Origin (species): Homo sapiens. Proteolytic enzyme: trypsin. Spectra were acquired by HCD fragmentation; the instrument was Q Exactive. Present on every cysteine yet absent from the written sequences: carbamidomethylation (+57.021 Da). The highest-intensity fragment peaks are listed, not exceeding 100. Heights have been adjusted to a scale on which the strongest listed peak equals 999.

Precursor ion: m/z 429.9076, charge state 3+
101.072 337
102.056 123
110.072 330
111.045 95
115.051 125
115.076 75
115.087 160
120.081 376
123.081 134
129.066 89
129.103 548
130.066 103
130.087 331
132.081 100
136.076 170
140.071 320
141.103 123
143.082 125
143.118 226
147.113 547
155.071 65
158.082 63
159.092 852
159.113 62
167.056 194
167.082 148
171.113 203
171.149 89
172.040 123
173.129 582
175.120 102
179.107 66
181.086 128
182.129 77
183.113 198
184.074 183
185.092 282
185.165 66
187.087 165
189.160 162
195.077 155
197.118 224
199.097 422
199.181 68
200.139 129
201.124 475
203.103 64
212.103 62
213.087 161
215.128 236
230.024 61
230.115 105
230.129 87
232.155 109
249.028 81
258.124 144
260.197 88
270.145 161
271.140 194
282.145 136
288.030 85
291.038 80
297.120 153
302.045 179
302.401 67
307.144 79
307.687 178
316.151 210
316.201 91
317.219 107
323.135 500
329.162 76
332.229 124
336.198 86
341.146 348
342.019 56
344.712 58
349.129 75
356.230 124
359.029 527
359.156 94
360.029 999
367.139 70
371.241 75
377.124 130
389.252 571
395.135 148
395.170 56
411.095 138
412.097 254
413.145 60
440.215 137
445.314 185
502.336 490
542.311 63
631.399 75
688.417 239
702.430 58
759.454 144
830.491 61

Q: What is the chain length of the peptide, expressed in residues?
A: A total of 10 residues.

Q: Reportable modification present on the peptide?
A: Yes, the peptide has a diglycine remnant of ubiquitin on K9.

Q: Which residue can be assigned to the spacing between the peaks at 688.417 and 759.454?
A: Observed 71.037, residue mass 71.037, matched to alanine (A).

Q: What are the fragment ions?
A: y1 = 147.113 | y2 = 389.252 | y3 = 502.336 | y4 = 688.417 | y4²⁺ = 344.712 | y5 = 759.454 | y6 = 830.491 | b3 = 359.156 | y1-H2O = 129.103 | y1-NH3 = 130.087 | y2-H2O = 371.241 | y4-NH3²⁺ = 336.198 | b2-H2O = 213.087 | b3-H2O = 341.146 | b4-H2O = 440.215 | a1 = 102.056 | a2 = 203.103 | internal AAW = 329.162 | internal WLK[+114.0429] = 542.311 | immonium Q = 101.072 | immonium W = 159.092

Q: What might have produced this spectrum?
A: ETQVAAWLK[+114.0429]K (99%)

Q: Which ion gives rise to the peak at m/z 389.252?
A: m/z 389.252: y2, the last 2 residues (KK), charge 1+.